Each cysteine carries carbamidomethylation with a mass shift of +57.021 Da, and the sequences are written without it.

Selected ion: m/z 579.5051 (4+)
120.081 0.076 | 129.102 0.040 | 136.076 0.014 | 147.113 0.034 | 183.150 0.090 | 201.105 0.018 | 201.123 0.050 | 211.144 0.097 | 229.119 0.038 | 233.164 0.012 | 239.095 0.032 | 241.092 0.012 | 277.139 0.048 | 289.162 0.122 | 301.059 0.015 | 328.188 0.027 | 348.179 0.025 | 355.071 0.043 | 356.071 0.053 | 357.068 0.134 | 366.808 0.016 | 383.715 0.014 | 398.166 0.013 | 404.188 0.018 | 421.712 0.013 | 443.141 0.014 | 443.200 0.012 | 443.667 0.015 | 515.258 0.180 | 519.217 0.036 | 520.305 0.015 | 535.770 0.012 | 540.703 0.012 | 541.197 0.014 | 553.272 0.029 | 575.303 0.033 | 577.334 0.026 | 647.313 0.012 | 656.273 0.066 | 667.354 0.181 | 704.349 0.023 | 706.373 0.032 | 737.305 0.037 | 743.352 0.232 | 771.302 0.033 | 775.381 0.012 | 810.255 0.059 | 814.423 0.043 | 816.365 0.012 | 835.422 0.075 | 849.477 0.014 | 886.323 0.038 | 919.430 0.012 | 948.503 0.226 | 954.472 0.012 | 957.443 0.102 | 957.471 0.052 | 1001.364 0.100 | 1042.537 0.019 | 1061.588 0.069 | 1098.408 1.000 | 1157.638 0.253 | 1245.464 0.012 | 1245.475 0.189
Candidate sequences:
  KRDDPMVDLFPDDDHDDNR, probability 0.99
Modified residues: none
Chemical formula: C95H143N29O37S
Calculated mass: 2313.9920 Da
Error: -0.3 ppm
Cleavages seen: 13 of 18
Precursor neutral mass: 2313.991 Da
Interpreted peaks: 120.081 is imm F | 201.123 is internal DL-CO | 229.119 is internal DL | 289.162 is y2 | 328.188 is internal VDL | 366.808 is y9+++ | 404.188 is y3 | 421.712 is b7++ | 443.141 is internal PDDD | 443.200 is internal DPMV | 443.667 is y7++ | 515.258 is b4 | 519.217 is y4 | 535.770 is b9++ | 540.703 is y9-H2O++ | 541.197 is y9-NH3++ | 656.273 is y5 | 737.305 is y12++ | 743.352 is b6 | 771.302 is y6 | 886.323 is y7 | 957.443 is b8 | 1001.364 is y8 | 1098.408 is y9 | 1245.475 is y10

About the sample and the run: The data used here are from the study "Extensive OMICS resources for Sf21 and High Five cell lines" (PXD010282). Species listed for the study: Spodoptera frugiperda and Trichoplusia ni. Sample details: strain: High Five; material: cells; extract: tryptic peptides, high pH reversed-phase prefractionated; method: MaxQuant Andromeda peak list, HCD FTMS. Digestion of the proteins employed trypsin. These are deconvoluted peaks, so an ion of higher charge, the precursor included, can appear at its 1+ m/z.